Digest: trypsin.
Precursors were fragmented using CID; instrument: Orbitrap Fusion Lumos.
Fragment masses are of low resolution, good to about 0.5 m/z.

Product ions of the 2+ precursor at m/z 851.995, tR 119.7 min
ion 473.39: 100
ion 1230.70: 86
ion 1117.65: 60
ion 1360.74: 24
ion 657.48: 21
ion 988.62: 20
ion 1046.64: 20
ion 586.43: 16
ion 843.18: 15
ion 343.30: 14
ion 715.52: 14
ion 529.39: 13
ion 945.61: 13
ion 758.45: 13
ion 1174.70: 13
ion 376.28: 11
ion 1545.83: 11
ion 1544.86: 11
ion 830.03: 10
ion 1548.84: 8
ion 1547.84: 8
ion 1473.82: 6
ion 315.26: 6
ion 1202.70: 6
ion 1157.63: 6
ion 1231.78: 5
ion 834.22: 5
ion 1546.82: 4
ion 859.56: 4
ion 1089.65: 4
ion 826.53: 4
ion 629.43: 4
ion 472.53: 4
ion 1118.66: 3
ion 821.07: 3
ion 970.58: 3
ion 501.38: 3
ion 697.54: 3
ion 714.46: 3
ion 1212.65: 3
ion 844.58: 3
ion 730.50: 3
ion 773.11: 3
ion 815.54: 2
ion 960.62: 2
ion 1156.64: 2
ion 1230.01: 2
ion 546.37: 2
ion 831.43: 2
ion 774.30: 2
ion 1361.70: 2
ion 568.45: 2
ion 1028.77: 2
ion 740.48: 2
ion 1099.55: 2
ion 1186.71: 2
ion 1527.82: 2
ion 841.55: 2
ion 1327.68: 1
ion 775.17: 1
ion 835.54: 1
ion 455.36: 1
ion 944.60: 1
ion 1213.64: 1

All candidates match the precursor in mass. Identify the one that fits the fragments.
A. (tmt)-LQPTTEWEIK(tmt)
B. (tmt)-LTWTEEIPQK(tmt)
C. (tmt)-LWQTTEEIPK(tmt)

Candidate C. Matched b and y ions stand at 5 for A, 6 for B and 18 for C.

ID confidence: 99%
Ion assignments: 315.26 (a_1), 343.30 (b_1), 376.28 (y_1), 455.36 (y_2-H2O), 473.39 (y_2), 501.38 (a_2), 529.39 (b_2), 568.45 (y_3-H2O), 586.43 (y_3), 629.43 (a_3), 657.48 (b_3), 697.54 (y_4-H2O), 715.52 (y_4), 730.50 (a_4), 740.48 (b_4-H2O), 758.45 (b_4), 826.53 (y_5-H2O), 841.55 (b_5-H2O), 843.18 (p-H2O++), 844.58 (y_5), 859.56 (b_5), 945.61 (y_6), 960.62 (a_6), 970.58 (b_6-H2O), 988.62 (b_6), 1046.64 (y_7), 1089.65 (a_7), 1117.65 (b_7), 1118.66 (b_7 13C), 1156.64 (y_8-H2O), 1157.63 (y_8-NH3), 1174.70 (y_8), 1202.70 (a_8), 1212.65 (b_8-H2O), 1230.70 (b_8), 1231.78 (b_8 13C), 1327.68 (b_9), 1360.74 (y_9), 1361.70 (y_9 13C)